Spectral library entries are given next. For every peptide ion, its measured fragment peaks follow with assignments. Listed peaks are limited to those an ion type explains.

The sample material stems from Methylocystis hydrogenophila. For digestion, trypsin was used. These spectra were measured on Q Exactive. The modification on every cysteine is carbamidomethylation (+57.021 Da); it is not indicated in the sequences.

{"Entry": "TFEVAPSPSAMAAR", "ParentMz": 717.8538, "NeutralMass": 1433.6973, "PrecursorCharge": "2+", "msms": [[120.081, 12, "Imm-F"], [143.118, 2, "internal VA-CO"], [159.077, 3, "internal SA"], [171.113, 2, "internal VA"], [175.119, 7, "y1"], [185.093, 3, "internal PS"], [201.123, 6, "internal EV-CO"], [221.128, 28, "a2"], [229.119, 5, "internal EV"], [249.123, 25, "b2"], [277.119, 6, "internal FE"], [282.145, 2, "internal PSP"], [300.156, 3, "internal EVA"], [352.183, 4, "y7(2+)"], [360.156, 2, "b3-H2O"], [376.187, 5, "internal FEV"], [378.166, 30, "b3"], [444.224, 4, "y9(2+)"], [459.222, 2, "b4-H2O"], [477.235, 8, "b4"], [520.277, 2, "a5"], [530.260, 5, "b5-H2O"], [548.272, 3, "b5"], [703.352, 6, "y7"], [790.386, 4, "y8"], [870.421, 2, "y9-NH3"], [887.440, 100, "y9"], [958.477, 35, "y10"], [1057.547, 12, "y11"], [1186.588, 8, "y12"]]}
Certainty: 0.85

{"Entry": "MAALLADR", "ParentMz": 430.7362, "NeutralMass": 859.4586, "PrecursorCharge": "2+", "msms": [[86.097, 36, "Imm-L/I"], [104.053, 100, "Imm-M"], [112.087, 2, "Imm-R-NH3"], [115.087, 3, "internal AA-CO"], [143.082, 3, "internal AA"], [157.134, 14, "internal AL-CO"], [158.092, 1, "y1-NH3"], [175.090, 92, "a2"], [175.119, 41, "y1"], [185.128, 11, "internal AL"], [199.181, 4, "internal LL-CO"], [203.085, 73, "b2"], [227.177, 1, "internal LL"], [237.637, 3, "y4(2+)"], [246.126, 1, "a3"], [256.165, 8, "internal AAL"], [273.119, 4, "y2-NH3"], [274.122, 51, "b3"], [290.146, 5, "y2"], [294.181, 1, "y5(2+)"], [298.211, 4, "internal ALL"], [344.155, 6, "y3-NH3"], [359.211, 3, "a4"], [361.183, 31, "y3"], [369.249, 3, "internal AALL"], [387.205, 4, "b4"], [422.225, 2, "parent-NH3(2+)"], [457.240, 4, "y4-NH3"], [474.267, 71, "y4"], [587.352, 40, "y5"], [658.388, 95, "y6"], [729.425, 56, "y7"]]}
Certainty: 0.99